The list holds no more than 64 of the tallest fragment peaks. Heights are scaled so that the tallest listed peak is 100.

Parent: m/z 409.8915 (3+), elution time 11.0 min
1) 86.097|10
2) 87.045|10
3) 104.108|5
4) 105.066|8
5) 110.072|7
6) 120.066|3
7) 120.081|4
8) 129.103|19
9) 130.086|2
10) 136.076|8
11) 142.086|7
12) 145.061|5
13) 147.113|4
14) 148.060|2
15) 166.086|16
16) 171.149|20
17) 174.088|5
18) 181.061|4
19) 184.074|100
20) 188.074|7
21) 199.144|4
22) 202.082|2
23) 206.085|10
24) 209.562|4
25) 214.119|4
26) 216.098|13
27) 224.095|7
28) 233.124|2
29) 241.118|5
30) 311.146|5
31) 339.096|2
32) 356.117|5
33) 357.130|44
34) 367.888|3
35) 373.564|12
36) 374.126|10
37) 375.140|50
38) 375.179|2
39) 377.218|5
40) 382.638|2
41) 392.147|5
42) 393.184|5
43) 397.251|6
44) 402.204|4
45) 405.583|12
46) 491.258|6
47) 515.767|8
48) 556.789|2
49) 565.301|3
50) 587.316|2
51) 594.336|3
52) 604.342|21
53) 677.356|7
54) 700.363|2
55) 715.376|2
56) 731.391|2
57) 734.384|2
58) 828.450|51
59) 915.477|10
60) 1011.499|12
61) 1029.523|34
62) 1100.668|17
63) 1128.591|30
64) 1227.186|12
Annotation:
828.45,y_6
1029.52,y_8
1128.59,y_9
171.15,a_2
129.10,y_1-H2O
915.48,y_7
136.08,immonium Y
110.07,immonium H
199.14,b_2
147.11,y_1
594.34,y_4
731.39,y_5
130.09,y_1-NH3
Possible identities:
* VVNSPHRQYK (0.99)
Formula: C54H86N18O15
Theoretical neutral mass: 1226.6520 Da
Matched intensity: 28%
From protein: Solute carrier family 25 member 32 (SLC25A32, Q9H2D1)
Order taken from the database: R7-Y9

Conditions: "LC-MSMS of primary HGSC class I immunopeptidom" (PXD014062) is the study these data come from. The sample originates from Homo sapiens. Tumor homogenized in CHAPS lysis buffer; MHC class I peptides immunoprecipitated with W6/32 antibody beads, dried; nano-LC C18 56-min gradient on Q Exactive HF, data-dependent top-20 MS/MS. Proteolytic digestion was not part of the sample preparation. For these measurements the instrument was Q Exactive HF.